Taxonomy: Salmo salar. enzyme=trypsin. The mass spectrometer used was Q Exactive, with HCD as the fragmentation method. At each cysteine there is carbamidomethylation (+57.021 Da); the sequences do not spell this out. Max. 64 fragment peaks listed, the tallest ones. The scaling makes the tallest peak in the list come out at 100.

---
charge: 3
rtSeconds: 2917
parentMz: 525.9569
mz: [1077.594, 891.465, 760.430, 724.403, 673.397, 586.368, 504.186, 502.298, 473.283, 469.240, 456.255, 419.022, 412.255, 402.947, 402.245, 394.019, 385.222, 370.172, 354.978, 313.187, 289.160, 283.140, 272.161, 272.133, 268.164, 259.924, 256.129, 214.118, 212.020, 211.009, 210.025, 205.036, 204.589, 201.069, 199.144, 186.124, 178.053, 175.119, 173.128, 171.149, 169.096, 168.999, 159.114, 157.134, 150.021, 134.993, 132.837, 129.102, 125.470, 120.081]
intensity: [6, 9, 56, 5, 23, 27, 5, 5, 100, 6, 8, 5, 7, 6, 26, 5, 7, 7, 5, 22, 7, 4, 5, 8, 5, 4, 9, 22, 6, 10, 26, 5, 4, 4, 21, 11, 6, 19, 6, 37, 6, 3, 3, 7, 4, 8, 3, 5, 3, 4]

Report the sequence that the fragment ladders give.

Precursor: m/z 525.9569; charge: 3+; neutral mass: 1574.849 Da.

From the C-terminus, the y series, with water plus one proton (19.018) as its origin:
y1 175.119: +156.101 = R
y2 289.160: +114.041 = N
y3 402.245: +113.085 = L/I
y4 473.283: +71.038 = A
y5 586.368: +113.085 = L/I
y6 673.397: +87.029 = S
y7 760.430: +87.033 = S
y8 891.465: +131.035 = M
MH+ exceeds the last y ion by 684.39, corresponding to an unresolved gap

Series: b; read from: N-terminus; start: a proton (1.007):
b2 199.144: +198.137 = tentatively V + V
b3 313.187: +114.043 = N
b4 412.255: +99.068 = V

The complement of y 891.465 lies 273.14 from b 412.255: an unresolved gap

That gives [gap 198.137]NV[gap 273.14]MSSLALNR; these steps do not settle the rest. Each L may be isoleucine.

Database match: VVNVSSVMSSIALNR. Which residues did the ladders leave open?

198.137: VV, 198.137 by calculation
273.14: SSV, 273.132 by calculation
The whole peptide comes to 1574.845 Da, against 1574.849 measured.

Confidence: confident
Fragment ions: 171.149 [a2]; 175.119 [y1]; 186.124 [VN-CO internal]; 199.144 [b2]; 214.118 [VN internal]; 272.133 [y2-NH3]; 272.161 [SIA internal]; 289.160 [y2]; 313.187 [b3]; 385.222 [y3-NH3]; 402.245 [y3]; 412.255 [b4]; 456.255 [y4-NH3]; 473.283 [y4]; 586.368 [y5]; 673.397 [y6]; 760.430 [y7]; 891.465 [y8]